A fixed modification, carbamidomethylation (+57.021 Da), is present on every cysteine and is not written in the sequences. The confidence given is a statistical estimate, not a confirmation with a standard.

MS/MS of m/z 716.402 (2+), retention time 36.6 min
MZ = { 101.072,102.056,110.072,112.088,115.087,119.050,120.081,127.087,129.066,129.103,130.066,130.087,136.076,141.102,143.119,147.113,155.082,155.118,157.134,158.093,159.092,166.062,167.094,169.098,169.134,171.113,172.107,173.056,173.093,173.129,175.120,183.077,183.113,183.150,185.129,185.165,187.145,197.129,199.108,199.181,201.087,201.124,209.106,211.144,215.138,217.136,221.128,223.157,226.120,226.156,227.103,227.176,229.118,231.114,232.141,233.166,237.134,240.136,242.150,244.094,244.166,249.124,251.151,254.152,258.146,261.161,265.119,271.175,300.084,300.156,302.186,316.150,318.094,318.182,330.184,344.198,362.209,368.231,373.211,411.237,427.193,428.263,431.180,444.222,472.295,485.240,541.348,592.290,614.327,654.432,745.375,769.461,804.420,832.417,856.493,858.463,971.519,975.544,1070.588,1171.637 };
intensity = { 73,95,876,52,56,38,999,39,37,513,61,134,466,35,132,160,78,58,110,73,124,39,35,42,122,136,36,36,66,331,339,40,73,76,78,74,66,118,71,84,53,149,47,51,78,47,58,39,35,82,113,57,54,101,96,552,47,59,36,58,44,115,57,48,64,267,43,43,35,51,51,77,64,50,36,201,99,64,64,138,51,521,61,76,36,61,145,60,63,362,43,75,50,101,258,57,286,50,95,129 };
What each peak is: y1 +R 175.12; y2 +G 232.14; y4 +PV 428.26; y5 +L 541.35; y6 +L 654.43; y7 +D 769.46; y8 +S 856.49; y9 +D 971.52; y10 +V 1070.59; y11 +T 1171.64; b2 +IF 261.16; b3 +T 362.21; y1-NH3 158.09; y4-NH3 411.24; b3-H2O 344.20; a2 233.17; int PVG 254.15; int DSD-H2O 300.08; int TVD 316.15; int DSD 318.09; int DSDL 431.18; Imm-R-NH3 112.09; Imm-F 120.08
Candidate: IFTVDSDLLPVGR - almost certain
PTMs: none; Calculated monoisotopic mass: 1430.7769 Da; Explained intensity: 41%; Backbone bonds with an ion: 10 of 12; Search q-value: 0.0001; Source protein: Complement C3 (C3, P12387); Protein positions: 148-160; Protein's organism: Cavia porcellus; Stretches of unproven order: I1-F2, P10-V11

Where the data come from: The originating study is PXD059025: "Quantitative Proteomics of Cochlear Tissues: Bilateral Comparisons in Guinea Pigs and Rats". The study's record names Rattus norvegicus and Cavia porcellus. Recorded for this sample: run type: fraction series; material: cochlea (whole tissue); health: healthy; extract: SDS-PAGE in-gel trypsin digest; fraction: gel slice 4. The proteins underwent trypsin digestion. Fragmentation by HCD; spectra measured on Q Exactive.